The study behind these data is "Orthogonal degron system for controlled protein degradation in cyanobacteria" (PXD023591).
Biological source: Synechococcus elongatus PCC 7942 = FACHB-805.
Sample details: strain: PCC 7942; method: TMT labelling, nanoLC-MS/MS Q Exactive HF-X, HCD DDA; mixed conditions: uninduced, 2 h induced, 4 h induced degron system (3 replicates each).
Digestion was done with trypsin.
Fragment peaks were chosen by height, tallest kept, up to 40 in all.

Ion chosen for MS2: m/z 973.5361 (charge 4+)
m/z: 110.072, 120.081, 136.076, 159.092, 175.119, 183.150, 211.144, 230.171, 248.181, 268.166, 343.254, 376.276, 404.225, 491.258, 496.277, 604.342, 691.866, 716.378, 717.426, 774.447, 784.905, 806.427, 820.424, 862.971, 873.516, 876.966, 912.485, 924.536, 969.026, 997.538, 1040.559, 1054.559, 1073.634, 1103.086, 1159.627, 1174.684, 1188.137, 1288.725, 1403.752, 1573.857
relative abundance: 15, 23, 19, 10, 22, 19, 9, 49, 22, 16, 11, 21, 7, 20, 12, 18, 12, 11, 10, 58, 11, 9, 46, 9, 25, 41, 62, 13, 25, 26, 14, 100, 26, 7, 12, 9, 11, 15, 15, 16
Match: (+229.16)-IGNSDNLRPGEWAIAIGNPLGLDNTVTVGIISATGR
P(correct): 99%
Mods: a TMT 6/10/11-plex tag on the N-terminus
Calculated monoisotopic mass: 3890.0853 Da
Precursor error: +7.7 ppm
Explained intensity: 83%
Cleavages seen: 24 of 35
Assignments:
175.119	y1
404.225	y4
491.258	y5
604.342	y6
717.426	y7
774.447	y8
873.516	y9
1073.634	y11
1174.684	y12
1288.725	y13
1403.752	y14
1573.857	y16
343.254	b1
716.378	b5
691.866	b11 2+
784.905	b12 2+
820.424	b13 2+
876.966	b14 2+
912.485	b15 2+
969.026	b16 2+
997.538	b17 2+
1054.559	b18 2+
1103.086	b19 2+
1159.627	b20 2+
1188.137	b21 2+
183.150	int(PL-CO)
211.144	int(PL)
268.166	int(PLG)
496.277	int(PLGLD)
159.092	immonium W
230.171	intact tag